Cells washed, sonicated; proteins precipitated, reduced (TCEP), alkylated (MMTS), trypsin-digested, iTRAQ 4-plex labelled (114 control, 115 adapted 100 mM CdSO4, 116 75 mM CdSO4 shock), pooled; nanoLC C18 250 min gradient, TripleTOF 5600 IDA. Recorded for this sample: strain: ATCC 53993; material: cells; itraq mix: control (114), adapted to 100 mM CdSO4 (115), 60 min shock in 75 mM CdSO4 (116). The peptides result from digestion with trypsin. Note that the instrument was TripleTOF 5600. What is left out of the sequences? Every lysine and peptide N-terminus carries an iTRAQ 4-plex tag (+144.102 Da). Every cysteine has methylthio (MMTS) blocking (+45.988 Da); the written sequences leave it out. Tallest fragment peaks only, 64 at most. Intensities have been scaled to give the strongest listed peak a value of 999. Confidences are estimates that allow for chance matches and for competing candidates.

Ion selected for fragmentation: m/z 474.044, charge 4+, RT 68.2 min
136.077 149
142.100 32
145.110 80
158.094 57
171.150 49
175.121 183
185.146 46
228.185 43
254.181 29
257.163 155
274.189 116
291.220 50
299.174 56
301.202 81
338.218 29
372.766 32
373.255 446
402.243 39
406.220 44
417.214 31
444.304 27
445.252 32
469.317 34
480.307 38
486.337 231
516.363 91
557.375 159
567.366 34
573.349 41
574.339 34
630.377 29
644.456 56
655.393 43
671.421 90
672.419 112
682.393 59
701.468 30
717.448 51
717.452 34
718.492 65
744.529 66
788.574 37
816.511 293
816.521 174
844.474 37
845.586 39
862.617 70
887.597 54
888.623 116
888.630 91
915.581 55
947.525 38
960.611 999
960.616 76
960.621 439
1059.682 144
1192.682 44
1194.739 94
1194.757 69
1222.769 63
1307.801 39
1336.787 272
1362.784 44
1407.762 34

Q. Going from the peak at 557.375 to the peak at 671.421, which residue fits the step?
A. Delta = 114.046; match: asparagine (N) (residue mass 114.043).

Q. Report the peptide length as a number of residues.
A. The peptide has 13 residues.

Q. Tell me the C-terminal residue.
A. Arginine, symbol R.

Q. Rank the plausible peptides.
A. VKKGDVYNALVVR
Assignment confidence: 0.99

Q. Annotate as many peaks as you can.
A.
| m/z | ion |
|---|---|
| 175.121 | y1 |
| 274.189 | y2 |
| 373.255 | y3 |
| 486.337 | y4 |
| 557.375 | y5 |
| 671.421 | y6 |
| 788.574 | b3 |
| 845.586 | b4 |
| 960.621 | b5 |
| 1059.682 | b6 |
| 1222.769 | b7 |
| 1336.787 | b8 |
| 158.094 | y1-NH3 |
| 257.163 | y2-NH3 |
| 469.317 | y4-NH3 |
| 816.511 | y12-H2O^2+ |
| 1194.757 | a7 |
| 299.174 | int. NAL |
| 445.252 | int. KGD |
| 717.448 | int. KKGD |
| 136.077 | imm(Y) |
| 145.110 | whole tag |

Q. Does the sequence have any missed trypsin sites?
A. It contains 2, located after K2 and K3.